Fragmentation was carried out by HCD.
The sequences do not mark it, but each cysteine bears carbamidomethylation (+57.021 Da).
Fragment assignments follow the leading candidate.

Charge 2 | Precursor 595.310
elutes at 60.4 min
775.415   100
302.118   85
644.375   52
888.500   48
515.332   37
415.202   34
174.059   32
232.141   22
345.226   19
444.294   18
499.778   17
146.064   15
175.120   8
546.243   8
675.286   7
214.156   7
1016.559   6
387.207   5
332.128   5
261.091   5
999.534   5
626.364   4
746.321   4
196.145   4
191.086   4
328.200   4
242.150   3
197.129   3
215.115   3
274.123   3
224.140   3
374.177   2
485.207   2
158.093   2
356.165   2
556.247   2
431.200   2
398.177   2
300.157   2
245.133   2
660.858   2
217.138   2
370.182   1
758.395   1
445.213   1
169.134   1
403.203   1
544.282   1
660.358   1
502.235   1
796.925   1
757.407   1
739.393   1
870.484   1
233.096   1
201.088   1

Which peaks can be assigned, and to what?
- 175.120: y1+ +R
- 232.141: y2+ +G
- 345.226: y3+ +L
- 444.294: y4+ +V
- 515.332: y5+ +A
- 644.375: y6+ +E
- 775.415: y7+ +M
- 888.500: y8+ +I
- 1016.559: y9+ +Q
- 174.059: b1+ +[Acetyl]-M
- 302.118: b2+ +Q
- 415.202: b3+ +I
- 546.243: b4+ +M
- 675.286: b5+ +E
- 746.321: b6+ +A
- 158.093: y1-NH3+
- 215.115: y2-NH3+
- 328.200: y3-NH3+
- 626.364: y6-H2O+
- 757.407: y7-H2O+
- 758.395: y7-NH3+
- 870.484: y8-H2O+
- 999.534: y9-NH3+
- 499.778: y9-H2O++
- 398.177: b3-NH3+
- 146.064: a1+
- 274.123: a2+
- 387.207: a3+
- 201.088: internal-EA
- 214.156: internal-QI-CO
- 217.138: internal-IM-CO
- 233.096: internal-ME-CO
- 242.150: internal-QI
- 245.133: internal-IM
- 261.091: internal-ME
- 300.157: internal-EAV
- 332.128: internal-MEA
- 356.165: internal-IME-H2O
- 374.177: internal-IME
- 431.200: internal-MEAV
- 445.213: internal-IMEA
- 502.235: internal-QIME

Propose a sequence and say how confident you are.
[Acetyl]-MQIMEAVLGR
Estimated confidence: near certain
Other contenders: none

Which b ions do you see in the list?
b1, b2, b3, b4, b5 and b6.